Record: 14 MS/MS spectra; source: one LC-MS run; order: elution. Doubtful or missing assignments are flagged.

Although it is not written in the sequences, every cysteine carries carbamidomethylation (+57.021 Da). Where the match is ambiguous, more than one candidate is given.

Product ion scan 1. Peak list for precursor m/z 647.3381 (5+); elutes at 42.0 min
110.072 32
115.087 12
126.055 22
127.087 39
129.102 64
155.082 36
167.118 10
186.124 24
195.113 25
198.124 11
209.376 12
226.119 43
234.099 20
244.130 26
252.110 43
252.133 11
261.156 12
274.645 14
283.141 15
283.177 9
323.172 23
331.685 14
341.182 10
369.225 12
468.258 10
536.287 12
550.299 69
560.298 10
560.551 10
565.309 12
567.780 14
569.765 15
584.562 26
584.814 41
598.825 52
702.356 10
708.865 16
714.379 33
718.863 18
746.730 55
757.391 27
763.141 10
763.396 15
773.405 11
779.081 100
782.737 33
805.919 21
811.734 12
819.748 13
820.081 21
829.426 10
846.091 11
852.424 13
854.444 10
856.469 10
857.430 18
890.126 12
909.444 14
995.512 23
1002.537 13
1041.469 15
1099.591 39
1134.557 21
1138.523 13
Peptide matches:
- GKPQGPPPQGGNKPQGPPPPGKPQGPPPQGDNK, 0.90
Elemental formula: C142H222N44O43 | Explained intensity: 35% | Backbone bonds with an ion: 15 of 32 | Precursor neutral mass: 3231.654 Da
Annotated peaks:
129.10: y(1)-H2O
226.12: b(5)-NH3^2
782.74: y(24)^3
757.39: y(15)^2
244.13: y(2)-NH3
186.12: b(2)
995.51: y(20)^2
323.17: b(7)-NH3^2
1134.56: y(11)
805.92: y(16)^2
708.87: y(14)^2
763.40: b(16)^2
283.14: internal PQG
567.78: y(11)^2
331.69: b(7)^2
909.44: y(9)
274.65: b(6)-NH3^2
852.42: y(8)
565.31: b(6)
890.13: y(27)^3
261.16: y(2)
252.13: internal GPP
854.44: y(17)^2
468.26: b(5)
283.18: b(3)

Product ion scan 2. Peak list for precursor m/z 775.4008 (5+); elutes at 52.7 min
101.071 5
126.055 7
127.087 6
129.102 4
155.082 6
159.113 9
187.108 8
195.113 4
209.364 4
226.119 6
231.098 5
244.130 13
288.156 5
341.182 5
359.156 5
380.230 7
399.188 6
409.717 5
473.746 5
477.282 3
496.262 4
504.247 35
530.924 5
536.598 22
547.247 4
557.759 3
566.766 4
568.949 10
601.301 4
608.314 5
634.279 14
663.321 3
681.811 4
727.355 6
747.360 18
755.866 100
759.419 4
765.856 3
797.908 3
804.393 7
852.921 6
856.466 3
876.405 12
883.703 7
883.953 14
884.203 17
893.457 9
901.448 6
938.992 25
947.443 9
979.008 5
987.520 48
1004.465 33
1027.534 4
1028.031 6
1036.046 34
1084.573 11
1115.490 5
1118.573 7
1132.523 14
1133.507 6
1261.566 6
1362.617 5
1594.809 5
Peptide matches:
- GRPQGPPQQGGHQQGPPPPPPGKPQGPPPQGGRPQGPPQ picked at isotope +1, 0.90
Elemental formula: C169H259N57O49 | Explained intensity: 67% | Backbone bonds with an ion: 17 of 38 | Precursor neutral mass: 3871.968 Da (M+1 peak)
Annotated peaks:
755.87: b(15)^2
987.52: y(20)^2
504.25: b(15)^3
1036.05: y(21)^2
938.99: y(19)^2
536.60: b(16)^3
747.36: b(15)-NH3^2
244.13: y(2)
1084.57: y(22)^2
568.95: b(17)^3
893.46: y(9)
804.39: b(16)^2
380.23: internal PPGK
1118.57: y(11)
127.09: internal GP-CO
727.36: b(14)^2
226.12: y(2)-H2O
155.08: internal GP
1028.03: y(21)-NH3^2 isotope
852.92: b(17)^2
901.45: b(18)^2
979.01: y(20)-NH3^2
1594.81: y(16)
288.16: b(6)-H2O^2
608.31: y(12)^2
341.18: y(3)
409.72: b(8)^2
473.75: b(9)^2
101.07: imm Q
496.26: b(5)
1027.53: y(21)-NH3^2
601.30: b(18)^3
195.11: internal PP
477.28: internal PPPGK
663.32: b(13)^2
797.91: y(16)^2

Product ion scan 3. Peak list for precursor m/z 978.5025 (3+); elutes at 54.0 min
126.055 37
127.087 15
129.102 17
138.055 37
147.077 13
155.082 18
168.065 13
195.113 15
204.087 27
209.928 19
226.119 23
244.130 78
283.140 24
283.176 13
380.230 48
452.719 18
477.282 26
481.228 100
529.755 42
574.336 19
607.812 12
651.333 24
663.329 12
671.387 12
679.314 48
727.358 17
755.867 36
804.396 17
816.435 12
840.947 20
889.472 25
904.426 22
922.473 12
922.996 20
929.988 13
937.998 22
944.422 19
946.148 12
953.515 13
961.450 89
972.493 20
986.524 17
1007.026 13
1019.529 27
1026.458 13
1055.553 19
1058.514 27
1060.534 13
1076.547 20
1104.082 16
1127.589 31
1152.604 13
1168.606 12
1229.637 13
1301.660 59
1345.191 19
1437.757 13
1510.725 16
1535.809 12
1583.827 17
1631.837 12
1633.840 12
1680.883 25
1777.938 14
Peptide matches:
- [+43.0058]-QQPPGQPKGPPPPPGQPQNGGQPPPGQPK picked at isotope +1, 0.60
Precursor neutral mass: 2932.486 Da (M+1 peak)
Annotated peaks:
1301.66: y(13)
679.31: b(6)
1127.59: y(23)^2
651.33: y(13)^2
1076.55: y(11)
972.49: precursor-NH3^3
129.10: y(1)-H2O
1631.84: b(16)

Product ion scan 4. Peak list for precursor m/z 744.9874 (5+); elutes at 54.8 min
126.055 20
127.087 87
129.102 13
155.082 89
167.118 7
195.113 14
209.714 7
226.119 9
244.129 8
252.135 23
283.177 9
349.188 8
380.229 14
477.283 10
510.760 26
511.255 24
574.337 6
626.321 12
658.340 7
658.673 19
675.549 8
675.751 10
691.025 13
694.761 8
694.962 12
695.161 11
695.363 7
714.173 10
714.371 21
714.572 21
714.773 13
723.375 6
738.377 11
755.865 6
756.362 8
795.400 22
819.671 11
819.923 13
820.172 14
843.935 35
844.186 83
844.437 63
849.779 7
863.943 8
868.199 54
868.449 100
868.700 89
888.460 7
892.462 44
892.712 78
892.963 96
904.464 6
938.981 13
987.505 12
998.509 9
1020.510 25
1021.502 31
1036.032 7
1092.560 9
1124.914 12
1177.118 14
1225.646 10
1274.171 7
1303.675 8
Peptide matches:
- GPPPPPGKPQGPPQQGGNRPQ[+0.9840]GPPPPGKPQGPPPQGDK, 0.50
- GPPPPPGKPQGPPQQGGNRPQGPPPPGKPQ[+0.9840]GPPPQGDK, 0.10
- GPPPPPGKPQGPPQQGGN[+0.9840]RPQGPPPPGKPQGPPPQGDK, 0.10
- GPPPPPGKPQGPPQQ[+0.9840]GGNRPQGPPPPGKPQGPPPQGDK, 0.05
Precursor neutral mass: 3719.901 Da
Annotated peaks, taking the likeliest candidate:
155.08: b(2)
127.09: a(2)
510.76: y(10)^2
1020.51: y(10)
252.14: b(3)
795.40: y(8)
714.37: y(36)^5 isotope
714.57: y(36)^5 2nd isotope
380.23: internal PPGK
691.03: b(21)^3
714.77: y(36)^5 3rd isotope
129.10: y(1)-H2O
938.98: y(19)^2
626.32: y(19)^3
1124.91: y(34)^3
694.96: y(35)^5 isotope
738.38: y(7)
695.16: y(35)^5 2nd isotope
714.17: y(36)^5
477.28: internal PPPGK
1092.56: y(33)^3
998.51: y(30)^3
283.18: internal PGK
244.13: y(2)-H2O
694.76: y(35)^5
349.19: b(4)
658.34: b(14)-NH3^2
1036.03: b(21)^2
695.36: y(35)^5 3rd isotope
904.46: y(27)^3
574.34: internal PPPPGK

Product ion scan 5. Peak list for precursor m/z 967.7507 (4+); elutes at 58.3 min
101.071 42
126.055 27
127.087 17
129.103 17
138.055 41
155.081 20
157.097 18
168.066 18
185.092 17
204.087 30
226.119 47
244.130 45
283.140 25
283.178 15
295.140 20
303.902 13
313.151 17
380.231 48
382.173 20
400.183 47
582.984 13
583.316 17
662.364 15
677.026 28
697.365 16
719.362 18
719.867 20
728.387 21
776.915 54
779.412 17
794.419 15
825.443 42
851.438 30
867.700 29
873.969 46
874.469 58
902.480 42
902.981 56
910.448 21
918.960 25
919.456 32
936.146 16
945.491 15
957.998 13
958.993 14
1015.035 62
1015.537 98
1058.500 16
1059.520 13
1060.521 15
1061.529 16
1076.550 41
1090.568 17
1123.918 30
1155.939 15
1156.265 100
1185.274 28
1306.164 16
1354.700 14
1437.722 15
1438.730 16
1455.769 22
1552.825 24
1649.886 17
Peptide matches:
- SARSPPGKPQGPPPQGGN[+0.9840]QPQGPPPPPGKPQGPPPQGGNK, 0.30
- SARSPPGKPQGPPPQ[+0.9840]GGNQPQGPPPPPGKPQGPPPQGGNK, 0.20
- SARSPPGKPQGPPPQGGNQ[+0.9840]PQGPPPPPGKPQGPPPQGGNK, 0.20
- SARSPPGKPQ[+0.9840]GPPPQGGNQPQGPPPPPGKPQGPPPQGGNK, 0.10
Precursor neutral mass: 3866.974 Da
Annotated peaks, taking the likeliest candidate:
1156.27: y(36)^3
1015.54: y(21)^2 isotope
1015.04: y(21)^2
874.47: y(18)^2 isotope
902.98: y(19)^2 isotope
776.92: y(16)^2
380.23: internal PPGK
226.12: internal PQ
873.97: y(18)^2
244.13: y(2)-NH3
825.44: y(17)^2
101.07: imm Q
902.48: y(19)^2
1076.55: y(11)
851.44: y(9)
1123.92: y(35)^3
677.03: y(21)^3
1185.27: y(37)^3
283.14: internal PQG
1552.83: y(16)
1455.77: y(15)
728.39: y(15)^2
155.08: internal PG
719.87: y(15)-NH3^2
157.10: internal SP-CO
1649.89: y(17)
129.10: y(1)-H2O
583.32: y(18)^3 isotope
185.09: internal SP
127.09: internal PG-CO
1306.16: y(27)^2
697.37: y(7)
1061.53: b(22)^2
1438.73: y(15)-NH3
794.42: y(8)
283.18: internal PGK
1060.52: y(11)-NH3 isotope
582.98: y(18)^3
1059.52: y(11)-NH3
958.00: y(20)-NH3^2

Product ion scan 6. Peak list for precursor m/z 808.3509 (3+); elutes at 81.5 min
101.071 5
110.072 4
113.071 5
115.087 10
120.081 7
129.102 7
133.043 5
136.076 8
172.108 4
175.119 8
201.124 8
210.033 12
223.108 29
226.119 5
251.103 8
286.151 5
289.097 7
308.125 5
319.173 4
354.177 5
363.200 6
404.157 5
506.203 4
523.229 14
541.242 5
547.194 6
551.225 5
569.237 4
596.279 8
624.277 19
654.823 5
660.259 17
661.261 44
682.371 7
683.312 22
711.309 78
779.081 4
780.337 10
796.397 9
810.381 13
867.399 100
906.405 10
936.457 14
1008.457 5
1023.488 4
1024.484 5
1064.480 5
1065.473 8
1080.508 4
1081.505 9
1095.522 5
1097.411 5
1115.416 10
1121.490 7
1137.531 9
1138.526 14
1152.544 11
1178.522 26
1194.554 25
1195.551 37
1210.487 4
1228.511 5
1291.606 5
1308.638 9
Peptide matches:
- SYGGGFGGGSCQLGGGR[+0.9840]GVSTCSTR, 0.90
Elemental formula: C96H151N33O37S2 | Explained intensity: 61% | Backbone bonds with an ion: 15 of 24 | Precursor neutral mass: 2422.031 Da
Annotated peaks:
867.40: y(8)
711.31: y(6)
1195.55: y(12)
223.11: a(2)
1178.52: y(12)-NH3
624.28: y(5)
1138.53: y(11)
523.23: y(4)
810.38: y(7)
1115.42: b(12)
1308.64: y(13)
1081.51: y(10)
175.12: y(1)
251.10: b(2)
136.08: imm Y
120.08: imm F
289.10: internal CQ
363.20: y(3)
133.04: imm C(cam)
551.23: b(6)-H2O
541.24: a(6)
1228.51: b(13)
404.16: b(5)-H2O
1291.61: y(13)-NH3
654.82: y(13)^2
101.07: imm Q
1024.48: y(9)
1064.48: y(10)-NH3
1097.41: b(12)-H2O
308.13: b(3)
569.24: b(6)
1210.49: b(13)-H2O
506.20: y(4)-NH3

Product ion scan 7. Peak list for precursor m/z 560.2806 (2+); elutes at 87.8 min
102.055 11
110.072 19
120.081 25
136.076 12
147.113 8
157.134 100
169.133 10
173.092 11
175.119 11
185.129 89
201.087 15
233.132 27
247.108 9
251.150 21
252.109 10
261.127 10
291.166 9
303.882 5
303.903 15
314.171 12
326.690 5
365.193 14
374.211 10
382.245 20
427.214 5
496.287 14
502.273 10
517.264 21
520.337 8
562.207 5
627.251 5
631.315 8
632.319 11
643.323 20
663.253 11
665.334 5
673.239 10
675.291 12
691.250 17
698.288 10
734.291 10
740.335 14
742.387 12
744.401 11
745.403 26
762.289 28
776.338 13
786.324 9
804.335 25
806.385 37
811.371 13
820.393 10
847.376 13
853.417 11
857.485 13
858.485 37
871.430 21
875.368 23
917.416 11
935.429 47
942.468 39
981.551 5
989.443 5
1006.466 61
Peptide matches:
- IAEYM[+15.9949]NHLI, 0.99
Elemental formula: C50H78N12O15S | Explained intensity: 57% | Backbone bonds with an ion: 7 of 8 | Precursor neutral mass: 1118.547 Da
Annotated peaks:
157.13: a(2)
185.13: b(2)
1006.47: y(8)
935.43: y(7)
942.47: y(8)-CH4SO
806.39: y(6)
875.37: b(7)
871.43: y(7)-CH4SO
251.15: internal HL
382.25: y(3)
643.32: y(5)
110.07: imm H
201.09: internal AE
365.19: internal NHL
496.29: y(4)
847.38: a(7)
811.37: b(7)-CH4SO
314.17: b(3)
742.39: y(6)-CH4SO
136.08: imm Y
173.09: internal AE-CO
917.42: y(7)-H2O
102.06: imm E
252.11: internal NH
562.21: internal YM[+15.9949]NH
989.44: y(8)-NH3

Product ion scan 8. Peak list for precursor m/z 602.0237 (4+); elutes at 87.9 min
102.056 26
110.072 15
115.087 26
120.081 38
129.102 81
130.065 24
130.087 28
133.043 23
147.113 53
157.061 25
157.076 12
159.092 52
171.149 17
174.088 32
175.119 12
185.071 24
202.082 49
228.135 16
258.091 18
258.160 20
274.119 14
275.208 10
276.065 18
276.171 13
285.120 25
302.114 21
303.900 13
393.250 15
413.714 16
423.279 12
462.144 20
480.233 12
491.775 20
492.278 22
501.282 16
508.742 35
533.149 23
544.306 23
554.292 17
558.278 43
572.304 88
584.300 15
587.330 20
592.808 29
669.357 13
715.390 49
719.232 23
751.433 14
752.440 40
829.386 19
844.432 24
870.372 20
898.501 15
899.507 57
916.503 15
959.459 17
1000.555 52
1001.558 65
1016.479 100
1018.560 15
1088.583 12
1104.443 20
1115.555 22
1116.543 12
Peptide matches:
- KVGTGEPCCDWVGDEGAGHFVK, 0.99
Elemental formula: C103H153N29O34S2 | Explained intensity: 57% | Backbone bonds with an ion: 12 of 21 | Precursor neutral mass: 2404.066 Da
Annotated peaks:
1016.48: y(10)
572.30: b(6)
129.10: y(1)-H2O
147.11: y(1)
159.09: imm W
715.39: y(7)
558.28: y(11)^2
120.08: imm F
508.74: y(10)^2
130.09: y(1)-NH3
102.06: imm E
844.43: y(8)
544.31: a(6)
719.23: internal PCCDW
133.04: imm C(cam)
533.15: internal PCCD
1115.56: y(11)
302.11: internal DW
462.14: internal CDW
587.33: y(5)
1104.44: b(10)
829.39: b(8)
258.09: internal PC
276.07: internal CD
554.29: b(6)-H2O
959.46: y(9)
413.71: y(8)-H2O^2
393.25: y(3)
110.07: imm H
274.12: internal DW-CO
669.36: b(7)
480.23: y(9)^2

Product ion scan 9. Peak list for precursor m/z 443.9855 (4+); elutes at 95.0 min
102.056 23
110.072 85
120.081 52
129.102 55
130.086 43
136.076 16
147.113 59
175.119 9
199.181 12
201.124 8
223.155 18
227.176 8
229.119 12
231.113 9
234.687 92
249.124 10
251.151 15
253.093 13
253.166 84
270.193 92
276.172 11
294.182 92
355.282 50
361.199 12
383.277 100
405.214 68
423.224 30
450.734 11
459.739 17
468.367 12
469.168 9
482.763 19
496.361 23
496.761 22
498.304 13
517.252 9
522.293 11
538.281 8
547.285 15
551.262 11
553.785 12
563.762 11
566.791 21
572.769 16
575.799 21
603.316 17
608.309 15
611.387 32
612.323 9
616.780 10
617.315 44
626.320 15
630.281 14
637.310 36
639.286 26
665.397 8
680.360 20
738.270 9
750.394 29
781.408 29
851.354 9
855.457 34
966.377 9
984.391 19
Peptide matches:
- LRLLDEDHTGTVEFK, 0.99
Elemental formula: C78H125N21O26 | Explained intensity: 76% | Backbone bonds with an ion: 13 of 14 | Precursor neutral mass: 1771.913 Da
Annotated peaks:
383.28: b(3)
270.19: b(2)
294.18: y(2)
110.07: imm H
253.17: b(2)-NH3
405.21: y(3)-H2O
147.11: y(1)
129.10: y(1)-H2O
120.08: imm F
355.28: a(3)
617.32: b(11)-H2O^2
130.09: y(1)-NH3
855.46: b(7)
611.39: b(5)
423.22: y(3)
781.41: y(7)
639.29: y(11)^2
102.06: imm E
496.36: b(4)
496.76: b(8)^2
575.80: b(10)^2
566.79: b(10)-H2O^2
680.36: y(6)
459.74: y(8)^2
572.77: y(10)-H2O^2
547.29: b(9)^2
626.32: b(11)^2
630.28: y(11)-H2O^2
498.30: internal RLLD
253.09: internal DH
468.37: a(4)
229.12: internal LD
199.18: internal LL-CO
276.17: y(2)-H2O
522.29: y(4)
450.73: y(8)-H2O^2
517.25: y(9)^2
538.28: b(9)-H2O^2
201.12: internal TV
227.18: internal LL

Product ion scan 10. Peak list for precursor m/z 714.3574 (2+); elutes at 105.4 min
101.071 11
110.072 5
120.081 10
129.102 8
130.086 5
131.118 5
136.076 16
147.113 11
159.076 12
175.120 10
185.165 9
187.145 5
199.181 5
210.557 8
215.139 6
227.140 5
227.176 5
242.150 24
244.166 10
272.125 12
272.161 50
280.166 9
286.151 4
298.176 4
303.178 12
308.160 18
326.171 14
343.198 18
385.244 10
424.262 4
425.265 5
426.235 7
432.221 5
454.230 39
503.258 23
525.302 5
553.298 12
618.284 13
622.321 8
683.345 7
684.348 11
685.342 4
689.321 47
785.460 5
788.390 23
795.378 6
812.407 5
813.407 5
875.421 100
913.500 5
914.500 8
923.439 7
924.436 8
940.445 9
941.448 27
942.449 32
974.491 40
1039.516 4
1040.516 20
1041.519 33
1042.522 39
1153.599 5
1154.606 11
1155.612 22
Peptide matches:
- [-17.0265]-QTLQVSVADAEQR, 0.90
Elemental formula: C59H98N18O23 | Explained intensity: 48% | Backbone bonds with an ion: 10 of 12 | Precursor neutral mass: 1426.700 Da
Annotated peaks:
875.42: y(8)
689.32: y(6)
974.49: y(9)
454.23: b(4)
242.15: internal LQ
503.26: y(4)
788.39: y(7)
308.16: b(3)-H2O
343.20: internal TLQ
326.17: b(3)
618.28: y(5)
303.18: y(2)
553.30: b(5)
101.07: imm Q
175.12: y(1)
622.32: b(6)-H2O
426.24: a(4)
215.14: internal TL
187.15: internal TL-CO
525.30: a(5)
432.22: y(3)
298.18: a(3)
286.15: y(2)-NH3

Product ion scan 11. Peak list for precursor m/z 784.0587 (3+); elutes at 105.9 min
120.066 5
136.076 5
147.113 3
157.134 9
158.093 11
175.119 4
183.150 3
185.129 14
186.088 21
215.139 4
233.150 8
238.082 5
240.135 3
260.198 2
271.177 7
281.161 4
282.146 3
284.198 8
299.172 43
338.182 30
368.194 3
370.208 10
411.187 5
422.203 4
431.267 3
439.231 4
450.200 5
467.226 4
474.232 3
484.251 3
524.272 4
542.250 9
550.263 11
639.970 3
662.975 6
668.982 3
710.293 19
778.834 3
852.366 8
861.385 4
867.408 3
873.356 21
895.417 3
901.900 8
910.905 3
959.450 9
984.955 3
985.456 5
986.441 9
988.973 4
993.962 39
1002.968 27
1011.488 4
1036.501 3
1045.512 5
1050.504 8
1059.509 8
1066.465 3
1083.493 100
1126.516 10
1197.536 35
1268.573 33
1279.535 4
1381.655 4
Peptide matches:
- LHAAAYRNALANPLYCPDYR picked at isotope +1, 0.75
- LHAAAYRN[+0.9840]ALANPLYCPDYR, 0.15
Precursor neutral mass: 2349.154 Da (M+1 peak)
Annotated peaks, taking the likeliest candidate:
1083.49: y(8)
299.17: internal NAL
1197.54: y(9)
1268.57: y(10)
338.18: y(2)
873.36: y(6)
186.09: internal NA
710.29: y(5)
185.13: internal AL
158.09: y(1)-NH3
550.26: y(4)
370.21: internal NALA
157.13: internal AL-CO
542.25: y(8)^2
986.44: y(7)
136.08: imm Y
1381.66: y(11)
175.12: y(1)
1066.47: y(8)-NH3

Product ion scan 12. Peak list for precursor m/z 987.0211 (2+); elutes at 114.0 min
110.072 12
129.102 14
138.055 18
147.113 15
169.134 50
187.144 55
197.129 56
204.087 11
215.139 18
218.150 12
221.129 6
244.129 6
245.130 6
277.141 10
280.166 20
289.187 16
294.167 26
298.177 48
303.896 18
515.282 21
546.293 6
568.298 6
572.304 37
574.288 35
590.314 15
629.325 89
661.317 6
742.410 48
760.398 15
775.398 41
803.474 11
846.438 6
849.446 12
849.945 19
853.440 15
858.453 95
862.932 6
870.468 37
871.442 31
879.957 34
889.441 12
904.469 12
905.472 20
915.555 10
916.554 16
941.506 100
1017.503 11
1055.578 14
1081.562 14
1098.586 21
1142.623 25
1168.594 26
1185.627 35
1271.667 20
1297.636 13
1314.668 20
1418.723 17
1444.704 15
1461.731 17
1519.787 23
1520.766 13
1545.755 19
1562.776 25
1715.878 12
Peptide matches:
- TIPVTFESR[+0.9840]AQLGGPEAAK, 0.99
Elemental formula: C87H141N23O29 | Explained intensity: 60% | Backbone bonds with an ion: 15 of 18 | Precursor neutral mass: 1972.028 Da
Annotated peaks:
941.51: y(10)
629.33: y(7)
197.13: b(2)-H2O
187.14: a(2)
742.41: y(8)
298.18: internal PVT
870.47: y(9)
572.30: y(6)
574.29: internal PVTFE
1185.63: y(12)
879.96: y(17)^2
871.44: y(17)-NH3^2
1168.59: y(12)-NH3
1562.78: y(15)
515.28: y(5)
1098.59: y(11)
1314.67: y(13)
280.17: internal PVT-H2O
1545.76: y(15)-NH3
215.14: b(2)
1461.73: y(14)
289.19: y(3)
1444.70: y(14)-NH3
853.44: y(9)-NH3
147.11: y(1)
129.10: y(1)-H2O
1081.56: y(11)-NH3
1297.64: y(13)-NH3
218.15: y(2)
661.32: internal PVTFES

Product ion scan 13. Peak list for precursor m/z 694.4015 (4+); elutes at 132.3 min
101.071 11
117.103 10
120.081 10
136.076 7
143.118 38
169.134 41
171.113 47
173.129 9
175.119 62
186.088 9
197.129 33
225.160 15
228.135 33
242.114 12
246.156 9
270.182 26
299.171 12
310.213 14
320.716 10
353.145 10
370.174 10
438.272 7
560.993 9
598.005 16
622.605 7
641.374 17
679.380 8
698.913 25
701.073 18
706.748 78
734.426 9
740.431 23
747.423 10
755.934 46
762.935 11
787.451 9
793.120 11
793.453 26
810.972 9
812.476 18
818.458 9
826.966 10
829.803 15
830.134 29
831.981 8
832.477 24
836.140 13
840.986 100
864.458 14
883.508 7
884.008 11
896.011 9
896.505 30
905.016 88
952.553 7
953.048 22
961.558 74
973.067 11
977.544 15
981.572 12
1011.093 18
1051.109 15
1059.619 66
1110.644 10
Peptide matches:
- GLVQGTTPVLQGLNGAVFRPEVPLRR, 0.99
Elemental formula: C124H208N38O34 | Explained intensity: 77% | Backbone bonds with an ion: 14 of 25 | Precursor neutral mass: 2773.577 Da
Annotated peaks:
840.99: y(15)^2
905.02: y(16)^2
706.75: y(19)^3
961.56: y(17)^2
1059.62: y(19)^2
175.12: y(1)
171.11: b(2)
755.93: y(13)^2
169.13: internal PV-CO
143.12: a(2)
228.14: internal VQ
197.13: internal PV
896.51: y(16)-NH3^2
270.18: b(3)
793.45: y(22)^3 isotope
698.91: y(12)^2
832.48: y(15)-NH3^2
740.43: y(20)^3
953.05: y(17)-NH3^2
812.48: y(14)^2
1011.09: y(18)^2
641.37: y(17)^3
1051.11: y(19)-NH3^2
310.21: internal PVL
299.17: internal LQG
101.07: imm Q
793.12: y(22)^3
120.08: imm F
747.42: y(13)-NH3^2
320.72: y(5)^2
896.01: y(16)-H2O^2
560.99: y(15)^3
186.09: internal QG
831.98: y(15)-H2O^2
438.27: internal PVLQ
952.55: y(17)-H2O^2

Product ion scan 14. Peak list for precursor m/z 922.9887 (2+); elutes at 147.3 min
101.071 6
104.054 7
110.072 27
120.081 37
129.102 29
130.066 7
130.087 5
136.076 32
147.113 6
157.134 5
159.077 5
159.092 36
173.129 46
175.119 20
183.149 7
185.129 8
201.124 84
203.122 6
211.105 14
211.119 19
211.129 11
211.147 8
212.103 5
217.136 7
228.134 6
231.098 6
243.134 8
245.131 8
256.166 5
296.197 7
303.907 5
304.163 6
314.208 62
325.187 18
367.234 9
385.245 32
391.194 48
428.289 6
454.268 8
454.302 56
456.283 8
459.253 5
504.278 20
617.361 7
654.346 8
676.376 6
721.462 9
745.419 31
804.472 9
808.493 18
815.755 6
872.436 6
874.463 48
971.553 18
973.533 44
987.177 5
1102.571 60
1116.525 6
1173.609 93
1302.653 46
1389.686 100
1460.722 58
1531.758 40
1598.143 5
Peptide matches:
- SLLAASEAEVEQLLSER, 0.99
Elemental formula: C78H133N21O30 | Explained intensity: 66% | Backbone bonds with an ion: 15 of 16 | Precursor neutral mass: 1843.963 Da
Annotated peaks:
1389.69: y(12)
1173.61: y(10)
201.12: b(2)
314.21: b(3)
1102.57: y(9)
1460.72: y(13)
874.46: y(7)
391.19: y(3)
173.13: a(2)
1302.65: y(11)
973.53: y(8)
1531.76: y(14)
385.25: b(4)
745.42: y(6)
504.28: y(4)
175.12: y(1)
367.23: b(4)-H2O
185.13: internal LA
654.35: b(7)-H2O
456.28: b(5)
296.20: b(3)-H2O
617.36: y(5)
304.16: y(2)
428.29: a(5)
101.07: imm Q
872.44: b(9)
157.13: internal LA-CO
159.08: internal AS
256.17: internal LAA

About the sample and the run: Sample organism: Homo sapiens. Recorded for this sample: material: stimulated saliva; extract: LysC and trypsin digest; method: nano-LC C18 reversed phase, Q Exactive HF, top12 DDA HCD. Fragmentation was carried out by HCD.